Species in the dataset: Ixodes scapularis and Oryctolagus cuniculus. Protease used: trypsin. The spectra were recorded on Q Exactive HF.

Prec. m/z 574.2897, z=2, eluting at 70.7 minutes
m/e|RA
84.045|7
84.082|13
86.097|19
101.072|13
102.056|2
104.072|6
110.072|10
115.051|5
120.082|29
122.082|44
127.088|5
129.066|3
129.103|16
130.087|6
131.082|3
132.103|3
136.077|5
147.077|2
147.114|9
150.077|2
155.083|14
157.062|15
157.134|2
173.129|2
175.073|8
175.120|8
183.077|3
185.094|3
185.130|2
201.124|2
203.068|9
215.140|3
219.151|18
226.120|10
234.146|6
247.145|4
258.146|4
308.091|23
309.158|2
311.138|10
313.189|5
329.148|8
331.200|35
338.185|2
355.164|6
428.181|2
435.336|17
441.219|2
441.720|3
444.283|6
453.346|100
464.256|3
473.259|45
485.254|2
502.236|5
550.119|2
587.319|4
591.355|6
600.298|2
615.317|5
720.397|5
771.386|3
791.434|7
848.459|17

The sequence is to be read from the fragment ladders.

Converting the precursor at m/z 574.2897 (2+) to neutral mass gives 1146.565 Da.

y series, C-terminal residue first, counted from water plus a proton (19.018):
y1 147.114: +128.096 = K
y2 234.146: +87.032 = S
y3 331.200: +97.054 = P
y4 444.283: +113.083 = L/I
y5 591.355: +147.072 = F
y6 720.397: +129.042 = E
y7 791.434: +71.037 = A
y8 848.459: +57.025 = G
What remains between the final y ion and the whole peptide (MH+)? 299.11 = a gap of unknown composition

The b-ion series, read from the N-terminus, with a start of 1.007 (one proton):
b2 203.068: +202.061 = a gap that could be A + M, or D + S
b? 428.181: +225.113 = a gap that could be P + Q

From b 203.068, y 848.459 and the neutral mass: 97.05 = P

These singly charged ions give only part of the sequence: [gap 202.061]PGAEFLPSK. I and L are not distinguished.

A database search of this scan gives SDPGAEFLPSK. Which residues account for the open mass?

Gap 202.061 -> SD (202.059)
The whole peptide comes to 1146.556 Da, against 1146.565 measured.

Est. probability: 99%
Peak assignments:
473.26,y9^2
331.20,y3
120.08,Imm-F
86.10,Imm-L/I
848.46,y8
129.10,y1-18
84.08,Imm-K-17
226.12,int(PGA)
147.11,y1
203.07,b2
175.07,a2
791.43,y7
84.05,Imm-E-18
355.16,int(PGAE)
130.09,y1-17
234.15,y2
591.36,y5
444.28,y4
615.32,int(PGAEFL)
720.40,y6
313.19,y3-18
502.24,int(PGAEF)
464.26,y9-18^2
428.18,b5
102.06,Imm-E